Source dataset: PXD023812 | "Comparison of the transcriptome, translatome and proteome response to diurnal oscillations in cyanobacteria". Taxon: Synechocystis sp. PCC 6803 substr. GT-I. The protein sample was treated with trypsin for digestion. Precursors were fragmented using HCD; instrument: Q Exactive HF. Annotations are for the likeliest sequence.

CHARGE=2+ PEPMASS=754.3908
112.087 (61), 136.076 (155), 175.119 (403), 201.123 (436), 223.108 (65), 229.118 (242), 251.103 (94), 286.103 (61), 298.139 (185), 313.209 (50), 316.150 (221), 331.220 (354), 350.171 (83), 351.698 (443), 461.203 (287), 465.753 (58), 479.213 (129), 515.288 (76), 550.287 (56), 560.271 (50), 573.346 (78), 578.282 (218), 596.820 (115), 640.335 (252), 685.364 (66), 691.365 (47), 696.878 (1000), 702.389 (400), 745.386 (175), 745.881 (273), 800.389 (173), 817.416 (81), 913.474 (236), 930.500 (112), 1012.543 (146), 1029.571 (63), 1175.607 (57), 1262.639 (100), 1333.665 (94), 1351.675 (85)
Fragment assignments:
175.119	y1
331.220	y2
573.346	y4
702.389	y5
817.416	y6
930.500	y7
465.753	y7^2+
1029.571	y8
515.288	y8^2+
596.820	y9^2+
640.335	y10^2+
696.878	y11^2+
229.118	b2
316.150	b3
479.213	b4
578.282	b5
691.365	b6
1333.665	b11
313.209	y2-H2O
685.364	y5-NH3
800.389	y6-NH3
913.474	y7-NH3
1012.543	y8-NH3
1175.607	y9-NH3
1262.639	y10-NH3
298.139	b3-H2O
461.203	b4-H2O
560.271	b5-H2O
201.123	a2
550.287	a5
745.386	prec-H2O^2+
745.881	prec-NH3^2+
223.108	internal SY-CO
251.103	internal SY
350.171	internal SYV
112.087	immonium R-NH3
136.076	immonium Y
Suggested sequence: DISYVIDELERR (confident)
Modified residues: none | Calculated monoisotopic mass: 1506.7678 Da | Mass error: -0.5 ppm | Cleavages seen: 10 of 11 | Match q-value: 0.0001 | Protein match: Slr1506 protein (slr1506, P73946) | Protein's organism: Synechocystis sp.